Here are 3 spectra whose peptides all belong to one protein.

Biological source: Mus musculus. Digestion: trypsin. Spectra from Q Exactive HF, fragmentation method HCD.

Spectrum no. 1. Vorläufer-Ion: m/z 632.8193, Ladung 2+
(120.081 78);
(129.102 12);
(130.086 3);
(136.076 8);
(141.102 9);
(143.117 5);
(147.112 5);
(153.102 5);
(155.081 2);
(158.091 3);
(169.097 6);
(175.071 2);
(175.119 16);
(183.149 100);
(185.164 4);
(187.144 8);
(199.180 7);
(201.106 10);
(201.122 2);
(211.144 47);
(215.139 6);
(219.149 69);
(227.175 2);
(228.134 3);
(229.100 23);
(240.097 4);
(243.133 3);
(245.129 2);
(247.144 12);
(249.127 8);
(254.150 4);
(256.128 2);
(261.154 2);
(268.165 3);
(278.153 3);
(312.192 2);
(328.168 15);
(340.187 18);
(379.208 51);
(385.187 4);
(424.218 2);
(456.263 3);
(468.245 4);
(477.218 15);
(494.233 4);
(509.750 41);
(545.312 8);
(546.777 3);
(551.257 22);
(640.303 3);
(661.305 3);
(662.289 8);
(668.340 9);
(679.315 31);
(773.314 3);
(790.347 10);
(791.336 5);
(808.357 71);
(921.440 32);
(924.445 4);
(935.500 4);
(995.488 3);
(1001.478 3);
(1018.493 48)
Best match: FVPLEQGDGFR
Posterior probability: 99%
Assignments: 175.119 y1; 379.208 y3; 494.233 y4; 551.257 y5; 679.315 y6; 808.357 y7; 921.440 y8; 1018.493 y9; 509.750 y9++; 247.144 b2; 158.091 y1-NH3; 661.305 y6-H2O; 662.289 y6-NH3; 790.347 y7-H2O; 791.336 y7-NH3; 219.149 a2; 183.149 int PL-CO; 211.144 int PL; 215.139 int LE-CO; 243.133 int LE; 340.187 int PLE; 468.245 int PLEQ; 120.081 immonium F

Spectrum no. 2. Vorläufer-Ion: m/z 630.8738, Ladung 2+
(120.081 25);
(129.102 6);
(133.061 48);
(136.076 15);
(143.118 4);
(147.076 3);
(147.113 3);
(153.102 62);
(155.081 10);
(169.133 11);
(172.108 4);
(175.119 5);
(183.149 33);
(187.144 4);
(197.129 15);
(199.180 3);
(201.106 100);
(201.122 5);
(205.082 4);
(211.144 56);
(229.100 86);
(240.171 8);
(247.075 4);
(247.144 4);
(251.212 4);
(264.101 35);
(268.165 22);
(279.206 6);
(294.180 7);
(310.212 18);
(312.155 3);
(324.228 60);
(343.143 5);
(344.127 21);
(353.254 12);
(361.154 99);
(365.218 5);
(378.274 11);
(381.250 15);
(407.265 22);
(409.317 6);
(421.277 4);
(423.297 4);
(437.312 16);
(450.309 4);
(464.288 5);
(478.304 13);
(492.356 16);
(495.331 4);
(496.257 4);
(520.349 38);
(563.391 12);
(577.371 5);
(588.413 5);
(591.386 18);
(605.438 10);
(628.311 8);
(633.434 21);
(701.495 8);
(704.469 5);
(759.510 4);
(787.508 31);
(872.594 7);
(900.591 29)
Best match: IPVPILPGLPMN
Posterior probability: 99%
Assignments: 133.061 y1; 264.101 y2; 361.154 y3; 628.311 y6; 211.144 b2; 310.212 b3; 407.265 b4; 520.349 b5; 633.434 b6; 787.508 b8; 900.591 b9; 247.075 y2-NH3; 343.143 y3-H2O; 344.127 y3-NH3; 183.149 a2; 492.356 a5; 605.438 a6; 759.510 a8; 872.594 a9; 155.081 int PG; 169.133 int PV-CO; 197.129 int PV; 201.106 int PM-CO; 229.100 int PM; 268.165 int LPG; 294.180 int PVP; 324.228 int PIL; 365.218 int PGLP; 381.250 int ILPG; 423.297 int VPIL; 478.304 int PILPG; 496.257 int PGLPM; 591.386 int PILPGL

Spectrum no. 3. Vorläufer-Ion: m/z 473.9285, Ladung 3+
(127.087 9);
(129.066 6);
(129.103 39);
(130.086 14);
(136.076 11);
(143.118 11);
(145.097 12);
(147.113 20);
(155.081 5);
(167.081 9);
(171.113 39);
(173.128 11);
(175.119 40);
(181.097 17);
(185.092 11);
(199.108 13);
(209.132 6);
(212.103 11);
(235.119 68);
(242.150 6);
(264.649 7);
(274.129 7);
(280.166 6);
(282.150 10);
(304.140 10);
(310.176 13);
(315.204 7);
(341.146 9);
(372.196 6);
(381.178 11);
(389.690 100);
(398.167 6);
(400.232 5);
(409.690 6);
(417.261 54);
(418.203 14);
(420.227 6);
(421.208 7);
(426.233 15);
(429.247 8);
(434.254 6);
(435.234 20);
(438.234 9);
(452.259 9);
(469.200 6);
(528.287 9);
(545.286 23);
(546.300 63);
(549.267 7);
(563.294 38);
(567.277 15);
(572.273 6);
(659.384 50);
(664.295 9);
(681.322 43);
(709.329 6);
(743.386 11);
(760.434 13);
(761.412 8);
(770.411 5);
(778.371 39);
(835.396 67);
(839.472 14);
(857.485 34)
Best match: HPSIQPTLEGGKR
Posterior probability: 99%
Assignments: 175.119 y1; 417.261 y4; 209.132 y4++; 546.300 y5; 659.384 y6; 760.434 y7; 857.485 y8; 429.247 y8++; 235.119 b2; 435.234 b4; 563.294 b5; 282.150 b5++; 400.232 y4-NH3; 528.287 y5-H2O; 264.649 y5-H2O++; 839.472 y8-H2O; 304.140 b3-H2O; 545.286 b5-H2O; 743.386 b7-H2O; 372.196 b7-H2O++; 167.081 int PS-H2O; 171.113 int PT-CO; 181.097 int PT-H2O; 185.092 int PS; 199.108 int PT; 242.150 int IQ; 426.233 int PSIQ

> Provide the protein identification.
Electron transfer flavoprotein-ubiquinone oxidoreductase, mitochondrial (Etfdh, Q921G7).

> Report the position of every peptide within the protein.
IPVPILPGLPMN (155-166), HPSIQPTLEGGKR (345-357), FVPLEQGDGFR (567-577).

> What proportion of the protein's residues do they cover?
Of 616 residues, they cover 36 (6%).